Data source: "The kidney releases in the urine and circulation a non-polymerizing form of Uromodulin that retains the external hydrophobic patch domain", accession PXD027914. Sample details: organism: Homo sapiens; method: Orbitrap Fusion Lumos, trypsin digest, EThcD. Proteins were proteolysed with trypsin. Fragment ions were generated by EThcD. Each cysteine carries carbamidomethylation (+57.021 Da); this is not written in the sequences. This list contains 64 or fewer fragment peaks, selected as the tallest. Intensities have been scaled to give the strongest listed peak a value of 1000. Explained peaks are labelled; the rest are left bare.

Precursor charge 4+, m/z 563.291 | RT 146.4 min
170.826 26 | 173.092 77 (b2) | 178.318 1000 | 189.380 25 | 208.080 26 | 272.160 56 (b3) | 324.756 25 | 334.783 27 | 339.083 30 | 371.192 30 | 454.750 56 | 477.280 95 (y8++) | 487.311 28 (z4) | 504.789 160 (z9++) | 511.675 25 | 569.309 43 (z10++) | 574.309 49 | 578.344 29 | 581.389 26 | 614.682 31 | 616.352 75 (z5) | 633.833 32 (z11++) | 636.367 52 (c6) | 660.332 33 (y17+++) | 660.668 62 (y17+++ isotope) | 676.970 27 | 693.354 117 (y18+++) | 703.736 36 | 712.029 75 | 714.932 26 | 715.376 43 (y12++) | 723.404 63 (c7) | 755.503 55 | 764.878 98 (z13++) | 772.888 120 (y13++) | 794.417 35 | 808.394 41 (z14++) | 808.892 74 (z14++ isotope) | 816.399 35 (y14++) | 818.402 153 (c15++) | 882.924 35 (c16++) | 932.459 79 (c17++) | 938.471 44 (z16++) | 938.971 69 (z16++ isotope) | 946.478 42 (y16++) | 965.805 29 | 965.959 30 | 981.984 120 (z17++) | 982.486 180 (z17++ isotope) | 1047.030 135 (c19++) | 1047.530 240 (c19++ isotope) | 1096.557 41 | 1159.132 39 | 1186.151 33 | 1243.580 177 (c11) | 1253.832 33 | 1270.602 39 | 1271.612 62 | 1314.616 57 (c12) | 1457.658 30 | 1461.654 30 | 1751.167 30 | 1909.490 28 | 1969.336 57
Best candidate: TAVSFISDFEEAIAHEVTKR - firm, 99%
Elemental formula: C100H156N26O33 | Theoretical neutral mass: 2249.1328 Da | Bond coverage: 14 of 19 | Neutral mass: 2249.135 Da | Order taken from the database: T1-A2, F5-I6, I13-H15, T18-K19